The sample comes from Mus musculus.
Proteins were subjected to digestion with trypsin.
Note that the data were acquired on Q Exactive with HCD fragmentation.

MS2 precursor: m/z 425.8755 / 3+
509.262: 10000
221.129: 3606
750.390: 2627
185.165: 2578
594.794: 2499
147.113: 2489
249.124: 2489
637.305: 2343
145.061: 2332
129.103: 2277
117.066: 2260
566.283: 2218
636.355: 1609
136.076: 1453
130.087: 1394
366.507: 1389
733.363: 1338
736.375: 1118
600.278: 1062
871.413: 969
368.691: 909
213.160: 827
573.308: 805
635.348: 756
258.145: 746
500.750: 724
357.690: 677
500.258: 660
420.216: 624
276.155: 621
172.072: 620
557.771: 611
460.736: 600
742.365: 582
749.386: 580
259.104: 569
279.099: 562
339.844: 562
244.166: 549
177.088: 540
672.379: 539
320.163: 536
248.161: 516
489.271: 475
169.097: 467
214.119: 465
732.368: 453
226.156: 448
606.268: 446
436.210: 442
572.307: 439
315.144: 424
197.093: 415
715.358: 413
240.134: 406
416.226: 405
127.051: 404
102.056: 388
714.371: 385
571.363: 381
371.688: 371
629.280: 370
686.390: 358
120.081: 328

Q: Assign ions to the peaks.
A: 102.056 imm(E) | 117.066 a2 | 127.051 b2-18 | 129.103 y1-18 | 130.087 y1-17 | 145.061 b2 | 147.113 y1 | 258.145 y2-18 | 259.104 b3 | 276.155 y2 | 339.844 y8(3+) | 460.736 y7(2+) | 500.258 y8-18(2+) | 500.750 y8-17(2+) | 509.262 y8(2+) | 557.771 y9-17(2+) | 566.283 y9(2+) | 594.794 y10(2+) | 629.280 internal PTRNC[+57.0215] | 742.365 internal PTRNC[+57.0215]L

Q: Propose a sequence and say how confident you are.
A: SGNPTRNC[+57.0215]LEK
How sure: 99%
Other contenders: none close